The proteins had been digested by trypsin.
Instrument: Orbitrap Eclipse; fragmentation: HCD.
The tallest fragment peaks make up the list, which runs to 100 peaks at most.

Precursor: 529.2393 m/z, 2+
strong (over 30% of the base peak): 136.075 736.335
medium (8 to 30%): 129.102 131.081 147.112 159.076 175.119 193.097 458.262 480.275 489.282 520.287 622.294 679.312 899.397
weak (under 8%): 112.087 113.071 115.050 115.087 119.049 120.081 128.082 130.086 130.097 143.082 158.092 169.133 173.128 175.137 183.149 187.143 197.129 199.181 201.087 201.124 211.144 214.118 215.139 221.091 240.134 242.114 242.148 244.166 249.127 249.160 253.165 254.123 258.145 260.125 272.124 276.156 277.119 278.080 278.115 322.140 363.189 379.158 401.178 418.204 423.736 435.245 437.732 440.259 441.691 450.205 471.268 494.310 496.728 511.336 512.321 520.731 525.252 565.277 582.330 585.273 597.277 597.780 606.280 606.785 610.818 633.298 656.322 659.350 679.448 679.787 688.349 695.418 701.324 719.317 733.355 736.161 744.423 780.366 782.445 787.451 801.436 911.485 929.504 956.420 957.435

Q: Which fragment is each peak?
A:
175.119	y1
418.204	y3
565.277	y4
622.294	y5
679.312	y6
736.335	y7
899.397	y8
450.205	y8 2+
956.420	y9
159.076	b2
322.140	b3
379.158	b4
158.092	y1-NH3
401.178	y3-NH3
719.317	y7-NH3
441.691	y8-NH3 2+
131.081	a2
520.731	parent-NH3 2+
115.050	GG internal
193.097	GY-CO internal
221.091	GY internal
278.115	GYG internal
112.087	imm. R-NH3
120.081	imm. F
136.075	imm. Y

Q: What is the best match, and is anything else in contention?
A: {"TGYGGGFNER": 0.99}

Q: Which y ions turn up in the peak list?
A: y1, y3, y4, y5, y6, y7, y8 and y9.

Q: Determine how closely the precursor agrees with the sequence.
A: m/z calculated: 529.2385. Resulting error: +1.5 ppm.

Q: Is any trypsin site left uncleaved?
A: There are none.